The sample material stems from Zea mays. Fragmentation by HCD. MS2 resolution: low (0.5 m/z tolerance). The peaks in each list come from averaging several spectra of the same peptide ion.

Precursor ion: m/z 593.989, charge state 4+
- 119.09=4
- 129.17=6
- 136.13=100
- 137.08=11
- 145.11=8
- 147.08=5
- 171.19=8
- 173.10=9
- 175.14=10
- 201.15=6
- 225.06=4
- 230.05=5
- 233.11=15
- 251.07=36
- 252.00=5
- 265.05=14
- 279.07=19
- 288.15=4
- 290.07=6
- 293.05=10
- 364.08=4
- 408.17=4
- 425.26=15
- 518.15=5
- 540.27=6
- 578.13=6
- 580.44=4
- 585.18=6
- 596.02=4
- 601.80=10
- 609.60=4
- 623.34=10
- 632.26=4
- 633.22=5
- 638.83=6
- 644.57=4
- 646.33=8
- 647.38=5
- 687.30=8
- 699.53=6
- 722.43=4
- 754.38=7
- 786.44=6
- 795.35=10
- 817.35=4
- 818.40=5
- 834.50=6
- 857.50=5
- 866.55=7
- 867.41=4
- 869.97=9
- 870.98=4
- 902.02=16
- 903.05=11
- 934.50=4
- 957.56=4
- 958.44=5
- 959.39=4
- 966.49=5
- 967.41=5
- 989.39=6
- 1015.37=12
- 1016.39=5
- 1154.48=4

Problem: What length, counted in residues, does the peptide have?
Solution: 19 amino acid residues.

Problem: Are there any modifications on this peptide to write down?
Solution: Yes. Reportable: carbamidomethylation on C6 and oxidation on M15.

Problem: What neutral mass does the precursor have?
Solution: 2371.927 Da, calculated as (m/z − 1.00728) × 4.

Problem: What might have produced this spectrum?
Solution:
- YDYEAC[Carbamidomethyl]ESHSANQMM[Oxidation]DHLR, probable
- YDYEAC[Carbamidomethyl]ESHSANQM[Oxidation]MDHLR, unlikely

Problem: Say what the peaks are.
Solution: 136.13 [imm Y], 175.14 [y1], 251.07 [a2], 279.07 [b2], 288.15 [y2], 425.26 [y3], 540.27 [y4], 601.80 [y15³⁺], 687.30 [y5], 786.44 [y13²⁺], 818.40 [y6], 866.55 [y14²⁺], 902.02 [y15²⁺]

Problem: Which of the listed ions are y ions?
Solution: y1, y2, y3, y4, y5, y6, y13, y14 and y15.

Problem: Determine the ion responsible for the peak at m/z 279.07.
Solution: m/z 279.07 = b2; the first 2 residues (YD), charge 1+.

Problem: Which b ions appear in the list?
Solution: b2.

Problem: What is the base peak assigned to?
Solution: Ion imm Y is the peak at m/z 136.13: the immonium ion of tyrosine.